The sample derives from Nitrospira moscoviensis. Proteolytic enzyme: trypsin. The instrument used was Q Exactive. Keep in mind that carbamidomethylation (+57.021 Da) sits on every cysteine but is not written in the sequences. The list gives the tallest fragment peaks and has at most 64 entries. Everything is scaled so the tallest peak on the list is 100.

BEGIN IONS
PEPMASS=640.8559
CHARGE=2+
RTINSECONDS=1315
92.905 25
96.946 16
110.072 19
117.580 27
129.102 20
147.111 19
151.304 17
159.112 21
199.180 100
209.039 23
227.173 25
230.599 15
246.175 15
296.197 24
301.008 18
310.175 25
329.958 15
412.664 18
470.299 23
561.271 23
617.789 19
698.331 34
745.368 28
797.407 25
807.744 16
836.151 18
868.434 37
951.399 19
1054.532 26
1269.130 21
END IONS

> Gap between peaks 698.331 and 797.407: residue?
For a gap of 99.076, the match is valine (V), with residue mass 99.068.

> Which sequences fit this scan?
ILSVAVHNHYK - 0.99

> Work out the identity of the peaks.
- y1 +K, 147.111
- y2 +Y, 310.175
- y4 +NH, 561.271
- y5 +H, 698.331
- y6 +V, 797.407
- y7 +A, 868.434
- y9 +SV, 1054.532
- b2 +IL, 227.173
- y1-H2O, 129.102
- b3-H2O, 296.197
- a2, 199.180
- H immonium, 110.072

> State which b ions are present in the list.
b2.

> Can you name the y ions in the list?
y1, y2, y4, y5, y6, y7 and y9.

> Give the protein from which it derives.
ATP-dependent Clp protease ATP-binding subunit ClpX (clpX, A0A0K2G6R0), residues 84 to 94.

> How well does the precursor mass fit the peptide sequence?
Taking 640.8591 as the calculated m/z, the error equals -5.0 ppm.